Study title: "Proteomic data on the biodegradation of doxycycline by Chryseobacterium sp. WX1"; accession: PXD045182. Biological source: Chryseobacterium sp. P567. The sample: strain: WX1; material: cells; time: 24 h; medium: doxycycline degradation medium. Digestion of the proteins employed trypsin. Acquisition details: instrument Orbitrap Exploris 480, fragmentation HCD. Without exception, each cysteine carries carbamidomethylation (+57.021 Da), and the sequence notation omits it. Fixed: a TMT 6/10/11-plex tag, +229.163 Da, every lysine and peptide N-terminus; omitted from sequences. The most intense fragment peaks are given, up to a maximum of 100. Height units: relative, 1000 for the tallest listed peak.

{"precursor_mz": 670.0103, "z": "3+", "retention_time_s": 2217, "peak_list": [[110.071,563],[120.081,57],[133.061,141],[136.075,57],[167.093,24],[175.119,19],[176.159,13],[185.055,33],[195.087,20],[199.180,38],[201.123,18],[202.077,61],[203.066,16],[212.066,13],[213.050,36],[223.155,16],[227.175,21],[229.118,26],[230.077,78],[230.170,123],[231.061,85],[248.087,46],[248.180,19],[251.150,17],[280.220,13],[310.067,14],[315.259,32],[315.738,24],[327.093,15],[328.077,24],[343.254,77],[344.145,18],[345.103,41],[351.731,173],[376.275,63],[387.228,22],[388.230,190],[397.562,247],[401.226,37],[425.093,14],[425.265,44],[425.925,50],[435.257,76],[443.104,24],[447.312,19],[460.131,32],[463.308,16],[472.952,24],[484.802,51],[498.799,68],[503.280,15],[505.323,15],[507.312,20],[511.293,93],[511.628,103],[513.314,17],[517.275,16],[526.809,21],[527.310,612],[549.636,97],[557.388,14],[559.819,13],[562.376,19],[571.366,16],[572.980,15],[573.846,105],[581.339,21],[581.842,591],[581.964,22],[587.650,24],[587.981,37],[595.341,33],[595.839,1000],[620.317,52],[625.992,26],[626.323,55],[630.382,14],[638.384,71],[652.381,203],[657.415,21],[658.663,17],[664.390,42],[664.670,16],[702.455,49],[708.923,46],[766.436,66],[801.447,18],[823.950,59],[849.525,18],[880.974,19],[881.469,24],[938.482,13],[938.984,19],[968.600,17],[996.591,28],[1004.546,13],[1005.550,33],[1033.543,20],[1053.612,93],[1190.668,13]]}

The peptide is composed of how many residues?
The peptide is 13 residues long.

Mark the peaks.
- 110.071: imm H
- 120.081: imm F
- 133.061: y1
- 167.093: int GH-CO
- 195.087: int GH
- 199.180: int LL-CO
- 201.123: int LD-CO
- 223.155: int HL-CO
- 227.175: int LL
- 229.118: int LD
- 230.077: y2-H2O
- 230.170: intact tag
- 231.061: y2-NH3
- 248.087: y2
- 251.150: int HL
- 344.145: int LDD
- 345.103: y3-NH3
- 351.731: b2(2+)
- 425.265: b3(2+)
- 460.131: y4-NH3
- 498.799: b4(2+)
- 527.310: b5(2+)
- 595.839: b6(2+)
- 652.381: b7(2+)
- 702.455: b2
- 708.923: b8(2+)
- 766.436: b9(2+)
- 823.950: b10(2+)
- 849.525: b3
- 880.974: b11(2+)
- 881.469: b11(2+)+i
- 938.482: b12(2+)
- 938.984: b12(2+)+i
- 968.600: a4
- 996.591: b4
- 1053.612: b5
- 1190.668: b6

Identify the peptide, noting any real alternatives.
- KDFFGHLLDDNDN | 0.99

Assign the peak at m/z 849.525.
The peak at m/z 849.525 is assigned to b3, which represents the first 3 residues (KDF), charge 1+.

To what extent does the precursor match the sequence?
That is an error of -0.6 ppm, since the calculated m/z is 670.0107.

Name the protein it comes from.
GTP cyclohydrolase-2 (ribA, A0A411DSF4, Chryseobacterium indologenes), residues 186 to 198.

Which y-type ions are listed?
y1 and y2.